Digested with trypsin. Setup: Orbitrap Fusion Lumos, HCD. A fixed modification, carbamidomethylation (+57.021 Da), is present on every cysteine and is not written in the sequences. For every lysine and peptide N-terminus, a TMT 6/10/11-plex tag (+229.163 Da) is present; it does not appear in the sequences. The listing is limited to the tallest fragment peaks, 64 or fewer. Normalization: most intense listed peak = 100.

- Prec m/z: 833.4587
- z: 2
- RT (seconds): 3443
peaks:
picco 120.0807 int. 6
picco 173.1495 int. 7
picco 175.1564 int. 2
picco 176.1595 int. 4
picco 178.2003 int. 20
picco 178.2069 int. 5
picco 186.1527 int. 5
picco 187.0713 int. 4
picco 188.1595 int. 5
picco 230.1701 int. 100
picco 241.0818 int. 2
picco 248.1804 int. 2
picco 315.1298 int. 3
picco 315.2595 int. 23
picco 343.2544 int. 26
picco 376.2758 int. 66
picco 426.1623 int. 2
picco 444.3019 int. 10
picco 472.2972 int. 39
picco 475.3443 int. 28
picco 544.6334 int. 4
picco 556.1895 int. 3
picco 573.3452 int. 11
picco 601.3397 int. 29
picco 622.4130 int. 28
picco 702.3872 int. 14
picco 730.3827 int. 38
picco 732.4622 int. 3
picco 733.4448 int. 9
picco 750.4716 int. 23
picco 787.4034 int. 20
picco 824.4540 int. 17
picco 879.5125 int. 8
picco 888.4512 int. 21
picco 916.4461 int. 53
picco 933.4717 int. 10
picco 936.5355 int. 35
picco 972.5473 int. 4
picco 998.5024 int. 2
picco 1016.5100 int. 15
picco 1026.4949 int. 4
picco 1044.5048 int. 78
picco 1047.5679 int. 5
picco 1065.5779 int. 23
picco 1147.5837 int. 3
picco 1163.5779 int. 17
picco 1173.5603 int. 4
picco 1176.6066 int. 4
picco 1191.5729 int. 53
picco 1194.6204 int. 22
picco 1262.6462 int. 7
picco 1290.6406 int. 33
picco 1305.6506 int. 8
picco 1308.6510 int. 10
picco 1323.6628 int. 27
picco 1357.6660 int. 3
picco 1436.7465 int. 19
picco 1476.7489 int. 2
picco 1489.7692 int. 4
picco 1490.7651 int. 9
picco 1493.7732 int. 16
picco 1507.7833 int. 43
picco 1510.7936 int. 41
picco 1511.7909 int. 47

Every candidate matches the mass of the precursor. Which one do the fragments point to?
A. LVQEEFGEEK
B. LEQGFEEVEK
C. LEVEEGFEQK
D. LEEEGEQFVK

D, sequence LEEEGEQFVK. For the b and y ions, the match counts are 4 for A, 7 for B, 6 for C and 18 for D.

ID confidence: 99%
Assignments:
| m/z | ion |
|---|---|
| 376.28 | y1 |
| 475.34 | y2 |
| 622.41 | y3 |
| 750.47 | y4 |
| 879.51 | y5 |
| 936.54 | y6 |
| 1065.58 | y7 |
| 1194.62 | y8 |
| 1323.66 | y9 |
| 343.25 | b1 |
| 472.30 | b2 |
| 601.34 | b3 |
| 730.38 | b4 |
| 787.40 | b5 |
| 916.45 | b6 |
| 1044.50 | b7 |
| 1191.57 | b8 |
| 1290.64 | b9 |
| 732.46 | y4-H2O |
| 733.44 | y4-NH3 |
| 1047.57 | y7-H2O |
| 1176.61 | y8-H2O |
| 1305.65 | y9-H2O |
| 1026.49 | b7-H2O |
| 1173.56 | b8-H2O |
| 315.26 | a1 |
| 444.30 | a2 |
| 573.35 | a3 |
| 702.39 | a4 |
| 888.45 | a6 |
| 1016.51 | a7 |
| 1163.58 | a8 |
| 1262.65 | a9 |
| 824.45 | p-H2O++ |
| 187.07 | int EG |
| 315.13 | int GEQ |
| 120.08 | imm F |
| 230.17 | whole tag |